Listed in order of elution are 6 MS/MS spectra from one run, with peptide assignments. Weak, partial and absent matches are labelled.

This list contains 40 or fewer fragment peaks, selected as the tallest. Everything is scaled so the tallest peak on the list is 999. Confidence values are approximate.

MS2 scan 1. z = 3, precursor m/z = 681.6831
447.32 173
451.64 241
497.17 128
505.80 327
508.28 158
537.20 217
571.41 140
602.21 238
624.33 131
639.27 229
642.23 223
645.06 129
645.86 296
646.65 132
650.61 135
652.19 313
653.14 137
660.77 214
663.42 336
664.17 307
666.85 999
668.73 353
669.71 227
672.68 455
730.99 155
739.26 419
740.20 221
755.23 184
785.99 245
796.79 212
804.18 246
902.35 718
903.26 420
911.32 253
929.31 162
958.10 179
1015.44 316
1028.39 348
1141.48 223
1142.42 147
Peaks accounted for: 537.20 (y4), 652.19 (y5 +D), 739.26 (y6 +S), 902.35 (y7 +Y), 451.64 (y7(2+)), 1015.44 (y8 +L), 508.28 (y8(2+)), 645.06 (y11(2+) +SSV), 642.23 (b5), 755.23 (b6 +I), 929.31 (b8 +SS), 1028.39 (b9 +V), 1141.48 (b10 +L), 571.41 (b10(2+)), 911.32 (b8-18), 505.80 (y13(3+) or b9-18(2+)), 653.14 (y5 M+1), 740.20 (y6 M+1), 903.26 (y7 M+1), 1142.42 (b10 M+1)
Possible identities:
1) RNQENISSVLYSDSFRK, probability 99%
Share of listed intensity explained: 50%

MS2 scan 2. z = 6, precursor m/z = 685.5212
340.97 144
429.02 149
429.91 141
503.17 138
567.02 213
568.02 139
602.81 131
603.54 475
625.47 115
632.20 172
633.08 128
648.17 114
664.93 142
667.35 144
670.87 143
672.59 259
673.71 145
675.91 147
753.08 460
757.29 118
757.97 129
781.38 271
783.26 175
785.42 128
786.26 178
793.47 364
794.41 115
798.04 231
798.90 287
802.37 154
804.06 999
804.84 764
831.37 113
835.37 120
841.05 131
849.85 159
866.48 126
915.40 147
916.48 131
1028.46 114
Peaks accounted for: 632.20 (y5), 785.42 (y13(2+)), 804.06 (y21(3+)), 786.26 (b7), 793.47 (b14(2+)), 849.85 (b15(2+) +L)
Possible identities:
1) HLEGM(ox)SDQAIMELNLPTGIPIVYELDQNLKPTKPMR, probability 60%
2) HLEGMSDQAIM(ox)ELNLPTGIPIVYELDQNLKPTKPMR, probability 30%
The doubt is over which residue is modified.

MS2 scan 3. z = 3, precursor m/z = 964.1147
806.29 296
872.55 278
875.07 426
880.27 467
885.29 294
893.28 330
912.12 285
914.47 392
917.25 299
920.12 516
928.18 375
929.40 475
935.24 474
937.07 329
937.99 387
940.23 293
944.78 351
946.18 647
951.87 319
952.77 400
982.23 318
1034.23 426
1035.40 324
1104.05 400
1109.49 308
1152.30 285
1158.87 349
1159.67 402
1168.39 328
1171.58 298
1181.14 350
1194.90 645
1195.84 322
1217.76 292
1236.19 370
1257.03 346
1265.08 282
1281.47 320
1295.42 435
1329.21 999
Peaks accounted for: 806.29 (y7), 935.24 (y8 +E), 1034.23 (y9 +V), 1295.42 (y11 +NF), 1168.39 (b9), 1281.47 (b10 +I), 1171.58 (b18(2+)), 1236.19 (b19(2+) +E), 1329.21 (b21(2+) +GE), 917.25 (y8-18), 1035.40 (y9 M+1)
Possible identities:
1) IM(ox)KPQDFEYIWQNFVEQEEGESK, probability 90%
Share of listed intensity explained: 30%

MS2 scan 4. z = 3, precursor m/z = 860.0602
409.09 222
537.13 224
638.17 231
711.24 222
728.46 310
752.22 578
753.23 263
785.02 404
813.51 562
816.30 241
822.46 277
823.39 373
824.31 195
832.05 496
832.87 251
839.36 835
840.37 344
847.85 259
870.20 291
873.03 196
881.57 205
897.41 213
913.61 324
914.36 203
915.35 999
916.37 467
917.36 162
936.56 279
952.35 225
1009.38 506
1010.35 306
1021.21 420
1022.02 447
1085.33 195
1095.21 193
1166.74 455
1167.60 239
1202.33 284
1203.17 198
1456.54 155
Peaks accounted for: 785.02 (y16(2+)), 813.51 (y17(2+) +G), 870.20 (y19(2+) +GG), 839.36 (b12), 1456.54 (b21), 1202.33 (b30(2+)), 840.37 (b12 M+1)
Possible identities:
1) HSSGGGGGGAGGGGGSMGGGGSGFISGRRSR, probability 60%

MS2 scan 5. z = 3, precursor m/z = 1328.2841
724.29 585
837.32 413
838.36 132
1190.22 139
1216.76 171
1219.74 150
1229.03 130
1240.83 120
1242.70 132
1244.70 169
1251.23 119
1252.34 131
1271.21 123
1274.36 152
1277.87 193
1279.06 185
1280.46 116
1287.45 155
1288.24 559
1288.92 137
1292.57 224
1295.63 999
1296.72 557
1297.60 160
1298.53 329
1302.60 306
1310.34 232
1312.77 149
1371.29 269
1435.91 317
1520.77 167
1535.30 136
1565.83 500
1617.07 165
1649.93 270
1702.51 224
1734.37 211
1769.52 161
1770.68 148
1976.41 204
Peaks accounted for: 724.29 (y7), 837.32 (y8 +I), 1295.63 (y12), 1734.37 (b14), 1288.24 (b21(2+)), 838.36 (y8 M+1), 1296.72 (y12 M+1)
Possible identities:
1) QGEEEEEEEEEEEEEILEENLLPFTIIPNPLAGR, probability 60%

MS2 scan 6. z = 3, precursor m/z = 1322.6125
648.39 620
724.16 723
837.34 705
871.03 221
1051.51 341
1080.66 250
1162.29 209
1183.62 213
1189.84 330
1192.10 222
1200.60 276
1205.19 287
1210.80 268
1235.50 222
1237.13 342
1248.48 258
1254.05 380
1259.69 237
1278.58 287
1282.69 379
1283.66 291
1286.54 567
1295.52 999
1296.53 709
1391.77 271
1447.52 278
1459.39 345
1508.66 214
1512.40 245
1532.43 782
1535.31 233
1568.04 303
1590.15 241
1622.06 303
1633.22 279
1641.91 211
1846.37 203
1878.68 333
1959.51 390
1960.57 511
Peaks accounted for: 724.16 (y7), 837.34 (y8 +I), 1051.51 (y10 +TI), 1295.52 (y12 +PF), 648.39 (y12(2+)), 1189.84 (y21(2+)), 1254.05 (y22(2+) +E), 1447.52 (y25(2+) +EEE), 1512.40 (y26(2+) +E), 1459.39 (b12), 1846.37 (b15 +EEE), 1959.51 (b16 +I), 1508.66 (b25(2+)), 1622.06 (b27(2+) +II), 1278.58 (y12-17), 1296.53 (y12 M+1), 1960.57 (b16 M+1)
Possible identities:
1) (pyro)-QGEEEEEEEEEEEEEILEENLLPFTIIPNPLAGR, probability 90%
Share of listed intensity explained: 52%

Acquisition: The digestion used trypsin. Peptides were fragmented with CID. Fragment m/z values are accurate only to about 0.5.